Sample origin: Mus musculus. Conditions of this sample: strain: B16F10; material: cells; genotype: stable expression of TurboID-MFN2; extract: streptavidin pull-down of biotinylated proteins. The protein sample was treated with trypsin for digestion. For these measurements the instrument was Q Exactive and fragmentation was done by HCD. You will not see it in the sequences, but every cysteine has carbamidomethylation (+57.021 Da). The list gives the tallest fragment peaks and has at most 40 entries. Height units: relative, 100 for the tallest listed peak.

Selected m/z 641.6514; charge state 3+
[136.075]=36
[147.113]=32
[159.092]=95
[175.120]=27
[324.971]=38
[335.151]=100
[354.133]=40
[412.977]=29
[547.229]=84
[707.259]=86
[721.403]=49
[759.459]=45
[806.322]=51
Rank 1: GNSVLHLPLWVCPDCR
Estimated confidence: fairly high
Modified residues: only the fixed ones
Formula: C84H131N25O23S2
Calculated mass: 1921.9291 Da
Share of listed intensity explained: 75%
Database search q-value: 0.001
Source protein: Protein FAM193A (Fam193a, Q3UMC7)
Location: 45-60
Species: Mus musculus
Neutral mass: 1921.932 Da
Residues the ladder does not order: G1-L7, P8-W10, P13-D14
Interpreted peaks:
- 335.15: y2
- 159.09: immonium W
- 707.26: y5
- 547.23: y4
- 806.32: y6
- 721.40: b7
- 354.13: y5++
- 175.12: y1